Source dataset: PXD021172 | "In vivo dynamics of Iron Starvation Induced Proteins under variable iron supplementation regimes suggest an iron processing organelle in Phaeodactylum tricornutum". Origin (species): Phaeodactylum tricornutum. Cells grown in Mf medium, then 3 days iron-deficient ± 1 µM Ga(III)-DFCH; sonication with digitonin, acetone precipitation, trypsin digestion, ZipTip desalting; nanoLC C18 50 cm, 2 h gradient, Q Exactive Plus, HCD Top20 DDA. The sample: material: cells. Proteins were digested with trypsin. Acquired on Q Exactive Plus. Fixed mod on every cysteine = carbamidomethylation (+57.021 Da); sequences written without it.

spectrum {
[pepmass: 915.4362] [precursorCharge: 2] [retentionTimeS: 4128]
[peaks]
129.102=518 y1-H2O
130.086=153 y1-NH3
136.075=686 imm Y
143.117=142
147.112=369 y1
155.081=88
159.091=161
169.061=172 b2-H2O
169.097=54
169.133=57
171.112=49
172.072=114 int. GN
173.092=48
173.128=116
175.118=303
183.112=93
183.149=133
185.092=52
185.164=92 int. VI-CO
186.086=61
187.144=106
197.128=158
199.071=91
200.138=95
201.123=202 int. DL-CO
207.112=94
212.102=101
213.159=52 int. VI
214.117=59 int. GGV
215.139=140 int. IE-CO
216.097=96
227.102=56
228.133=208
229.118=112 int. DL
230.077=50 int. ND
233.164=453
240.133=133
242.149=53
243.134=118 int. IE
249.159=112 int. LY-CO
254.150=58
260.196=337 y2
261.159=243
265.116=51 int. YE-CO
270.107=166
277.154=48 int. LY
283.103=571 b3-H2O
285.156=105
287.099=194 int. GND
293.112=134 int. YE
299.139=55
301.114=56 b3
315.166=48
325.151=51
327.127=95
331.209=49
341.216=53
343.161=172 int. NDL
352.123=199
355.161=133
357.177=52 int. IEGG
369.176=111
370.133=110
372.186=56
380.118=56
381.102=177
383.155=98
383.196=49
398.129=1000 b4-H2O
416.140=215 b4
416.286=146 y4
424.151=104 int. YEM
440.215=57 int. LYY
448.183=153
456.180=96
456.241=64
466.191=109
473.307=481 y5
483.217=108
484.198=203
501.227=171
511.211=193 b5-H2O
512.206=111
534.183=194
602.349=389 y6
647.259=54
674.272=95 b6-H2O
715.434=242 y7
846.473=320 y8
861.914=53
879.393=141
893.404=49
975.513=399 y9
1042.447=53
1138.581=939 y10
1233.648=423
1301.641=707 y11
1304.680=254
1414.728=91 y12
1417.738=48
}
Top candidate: EGNDLYYEMIEGGVIK
Confidence: 99%
Lower-ranked matches: -
PTMs: none
Chemical formula: C81H124N18O28S
Calculated monoisotopic mass: 1828.8553 Da
Intensity explained: 58%
Bonds covered: 12 of 15
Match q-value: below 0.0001
Protein: ATP synthase subunit beta (atpB, B7FS46)
Position in protein: 213-228
Order taken from the database: E1-N3, G13-V14